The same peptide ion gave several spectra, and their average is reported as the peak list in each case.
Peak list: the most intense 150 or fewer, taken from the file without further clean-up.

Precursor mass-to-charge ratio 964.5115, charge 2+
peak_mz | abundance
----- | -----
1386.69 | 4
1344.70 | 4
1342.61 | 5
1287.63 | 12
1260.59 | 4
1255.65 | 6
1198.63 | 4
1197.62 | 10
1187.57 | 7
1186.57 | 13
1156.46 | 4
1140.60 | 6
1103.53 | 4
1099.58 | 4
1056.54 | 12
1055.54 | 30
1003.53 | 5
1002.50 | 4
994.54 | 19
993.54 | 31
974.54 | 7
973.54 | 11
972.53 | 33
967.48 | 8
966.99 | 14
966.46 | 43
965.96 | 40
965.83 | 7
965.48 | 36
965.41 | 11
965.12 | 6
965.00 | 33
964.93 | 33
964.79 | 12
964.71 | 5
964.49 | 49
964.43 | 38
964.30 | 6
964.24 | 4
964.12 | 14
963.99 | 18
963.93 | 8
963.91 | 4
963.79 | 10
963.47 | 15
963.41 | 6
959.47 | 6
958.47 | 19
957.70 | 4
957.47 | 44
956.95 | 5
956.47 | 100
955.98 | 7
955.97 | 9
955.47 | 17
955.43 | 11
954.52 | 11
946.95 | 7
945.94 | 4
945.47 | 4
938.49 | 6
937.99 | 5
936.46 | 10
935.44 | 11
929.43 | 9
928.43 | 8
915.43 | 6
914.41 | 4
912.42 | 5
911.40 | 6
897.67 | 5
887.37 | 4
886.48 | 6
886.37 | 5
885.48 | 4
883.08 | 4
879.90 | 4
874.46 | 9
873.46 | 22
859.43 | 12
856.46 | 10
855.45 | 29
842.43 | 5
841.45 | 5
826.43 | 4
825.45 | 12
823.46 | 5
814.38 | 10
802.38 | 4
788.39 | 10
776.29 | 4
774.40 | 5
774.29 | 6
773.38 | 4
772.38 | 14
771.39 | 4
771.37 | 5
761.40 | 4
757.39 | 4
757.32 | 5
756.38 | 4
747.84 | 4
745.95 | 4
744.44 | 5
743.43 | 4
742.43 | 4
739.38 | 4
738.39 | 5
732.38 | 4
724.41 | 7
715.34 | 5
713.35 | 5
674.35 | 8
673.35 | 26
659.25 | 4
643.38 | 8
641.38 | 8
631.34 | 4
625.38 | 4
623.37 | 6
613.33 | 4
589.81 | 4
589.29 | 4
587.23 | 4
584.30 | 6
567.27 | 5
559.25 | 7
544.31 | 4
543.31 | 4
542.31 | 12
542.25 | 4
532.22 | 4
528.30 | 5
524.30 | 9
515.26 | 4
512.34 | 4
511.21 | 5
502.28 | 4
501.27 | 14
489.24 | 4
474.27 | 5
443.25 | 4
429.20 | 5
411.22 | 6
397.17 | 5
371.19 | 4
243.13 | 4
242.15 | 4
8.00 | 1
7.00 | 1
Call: VLESIVTMVPGEPGSVTGR, strong
Molecular formula: C83H142N22O28S | Calculated monoisotopic mass: 1927.0085 Da | Cleavages seen: 8 of 18
Explained peaks: 243.13 (internal-LE), 411.22 (b4-H2O), 429.20 (internal-TMVP), 443.25 (internal-LESI), 501.27 (y5-H2O), 502.28 (y5-H2O isotope), 524.30 (b5-H2O), 542.31 (b5), 543.31 (b5 isotope), 623.37 (b6-H2O), 641.38 (b6), 673.35 (y7), 674.35 (y7 isotope), 724.41 (b7-H2O), 742.43 (b7), 743.43 (b7 isotope), 802.38 (y8), 855.45 (b8-H2O), 856.46 (b8-H2O isotope), 859.43 (y9), 873.46 (b8), 874.46 (b8 isotope), 954.52 (b9-H2O), 955.47 (p-H2O++), 955.97 (p-H2O++ isotope), 955.98 (p-H2O++ isotope), 956.47 (y10), 957.47 (y10 isotope), 958.47 (y10 2nd isotope), 959.47 (y10 3rd isotope), 964.49 (p++), 972.53 (b9), 973.54 (b9 isotope), 974.54 (b9 2nd isotope), 1055.54 (y11), 1056.54 (y11 isotope), 1186.57 (y12), 1187.57 (y12 isotope), 1255.65 (b12), 1287.63 (y13), 1386.69 (y14)

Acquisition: Derived from Zea mays. Peptides were fragmented with CID.